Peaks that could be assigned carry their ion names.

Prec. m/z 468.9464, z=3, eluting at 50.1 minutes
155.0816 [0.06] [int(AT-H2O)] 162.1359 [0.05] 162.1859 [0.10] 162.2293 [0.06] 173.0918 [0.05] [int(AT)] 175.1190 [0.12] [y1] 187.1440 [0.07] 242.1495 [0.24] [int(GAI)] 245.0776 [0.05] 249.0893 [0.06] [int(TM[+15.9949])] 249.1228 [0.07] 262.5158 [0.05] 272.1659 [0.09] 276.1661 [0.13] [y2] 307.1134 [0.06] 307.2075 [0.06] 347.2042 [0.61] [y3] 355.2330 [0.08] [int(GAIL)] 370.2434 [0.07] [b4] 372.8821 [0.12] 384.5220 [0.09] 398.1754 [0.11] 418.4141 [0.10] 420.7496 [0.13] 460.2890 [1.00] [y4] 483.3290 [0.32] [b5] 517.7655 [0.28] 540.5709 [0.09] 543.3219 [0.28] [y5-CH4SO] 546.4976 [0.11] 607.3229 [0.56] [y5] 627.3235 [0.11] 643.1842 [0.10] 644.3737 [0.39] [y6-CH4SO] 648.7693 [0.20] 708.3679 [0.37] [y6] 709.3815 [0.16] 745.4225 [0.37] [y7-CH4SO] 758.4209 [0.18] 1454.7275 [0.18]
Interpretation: LKGAILTTM[+15.9949]LATR
Confidence: high
PTMs: oxidation on M9
Theoretical neutral mass: 1403.8170 Da
Explained intensity: 64%
Bond coverage: 8 of 12
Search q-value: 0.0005
Measured neutral mass: 1403.817 Da
Order taken from the database: L1-A4, L6-T7

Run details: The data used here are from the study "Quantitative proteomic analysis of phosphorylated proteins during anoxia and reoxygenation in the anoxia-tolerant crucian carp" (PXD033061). This one is from Carassius carassius. Proteolytic enzyme: trypsin. Note that the instrument was Q Exactive.